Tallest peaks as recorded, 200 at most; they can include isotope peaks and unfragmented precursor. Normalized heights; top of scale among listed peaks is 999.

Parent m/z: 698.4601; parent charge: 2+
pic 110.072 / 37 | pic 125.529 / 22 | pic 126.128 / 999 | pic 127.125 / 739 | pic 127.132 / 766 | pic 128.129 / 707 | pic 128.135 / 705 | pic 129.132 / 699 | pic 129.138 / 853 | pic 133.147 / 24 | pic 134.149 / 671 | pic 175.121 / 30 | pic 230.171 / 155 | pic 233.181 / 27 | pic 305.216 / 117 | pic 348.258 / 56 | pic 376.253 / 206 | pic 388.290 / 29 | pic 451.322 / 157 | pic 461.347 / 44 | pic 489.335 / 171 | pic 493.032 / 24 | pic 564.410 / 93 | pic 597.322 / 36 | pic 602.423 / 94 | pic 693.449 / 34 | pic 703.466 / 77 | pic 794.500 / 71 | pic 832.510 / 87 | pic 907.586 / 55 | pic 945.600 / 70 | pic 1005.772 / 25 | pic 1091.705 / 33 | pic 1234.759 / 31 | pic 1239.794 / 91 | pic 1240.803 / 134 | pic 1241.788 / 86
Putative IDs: {"(+304.21)-AILTELK(+304.21)": "high"}
Modifications: a TMTpro tag on the N-terminus and a TMTpro tag on K7
Monoisotopic mass: 1394.8994 Da
Error: +4.5 ppm
Intensity explained: 91%
Cleavages seen: 6 of 6
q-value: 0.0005
Source protein: Protein WWC2 (Wwc2, Q6NXJ0)
Protein positions: 220-226
Protein's organism: Mus musculus
Observed mass: 1394.906 Da
Peaks accounted for: tag reporter at 126.128, tag reporter at 127.125, tag reporter at 127.132, tag reporter at 128.129, tag reporter at 128.135, tag reporter at 129.132, tag reporter at 129.138, tag reporter at 133.147, tag reporter at 134.149, intact tag at 305.216, a1 at 348.258, b1 at 376.253, y1 at 451.322, a2 at 461.347, b2 at 489.335, y2 at 564.410, b3 at 602.423, y3 at 693.449, b4 at 703.466, y4 at 794.500, b5 at 832.510, y5 at 907.586, b6 at 945.600

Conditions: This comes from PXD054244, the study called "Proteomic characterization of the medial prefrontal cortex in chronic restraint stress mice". The origin of the sample is Mus musculus. The sample: material: medial prefrontal cortex. Digested with trypsin. Instrument = Orbitrap Fusion Lumos.